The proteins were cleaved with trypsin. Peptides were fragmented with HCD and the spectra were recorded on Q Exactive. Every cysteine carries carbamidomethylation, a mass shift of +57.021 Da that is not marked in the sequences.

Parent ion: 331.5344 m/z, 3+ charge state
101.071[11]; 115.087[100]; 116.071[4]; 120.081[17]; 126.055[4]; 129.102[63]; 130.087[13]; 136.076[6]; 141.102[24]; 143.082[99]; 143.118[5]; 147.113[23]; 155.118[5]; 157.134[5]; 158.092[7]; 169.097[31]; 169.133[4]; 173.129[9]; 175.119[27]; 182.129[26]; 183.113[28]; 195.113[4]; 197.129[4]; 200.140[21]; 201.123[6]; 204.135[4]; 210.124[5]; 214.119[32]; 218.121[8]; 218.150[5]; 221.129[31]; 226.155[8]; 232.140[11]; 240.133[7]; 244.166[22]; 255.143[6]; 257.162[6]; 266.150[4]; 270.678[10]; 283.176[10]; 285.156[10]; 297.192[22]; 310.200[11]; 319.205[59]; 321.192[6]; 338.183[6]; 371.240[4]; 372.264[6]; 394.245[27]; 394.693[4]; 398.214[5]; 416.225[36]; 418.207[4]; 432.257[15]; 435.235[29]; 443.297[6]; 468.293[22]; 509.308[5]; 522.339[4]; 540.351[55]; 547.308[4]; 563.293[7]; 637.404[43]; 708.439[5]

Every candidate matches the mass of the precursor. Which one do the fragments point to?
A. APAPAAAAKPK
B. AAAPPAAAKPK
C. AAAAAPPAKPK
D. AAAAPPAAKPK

Choose C, AAAAAPPAKPK. The matched b and y ions number 6 for A, 6 for B, 12 for C and 8 for D.

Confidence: 0.99
Peak annotations: y1+ (147.113); y2+ (244.166); y3+ (372.264); y4+ (443.297); y5+ (540.351); y5++ (270.678); y6+ (637.404); y6++ (319.205); y7+ (708.439); b2+ (143.082); b3+ (214.119); b4+ (285.156); y1-H2O+ (129.102); y1-NH3+ (130.087); y2-H2O+ (226.155); b5-H2O+ (338.183); b6-H2O+ (435.235); a2+ (115.087); a4+ (257.162); int. AP-CO (141.102); int. AP (169.097); int. PP (195.113); int. AK (200.140); int. AAP (240.133); int. APP (266.150); int. PAK (297.192); int. PPAK (394.245)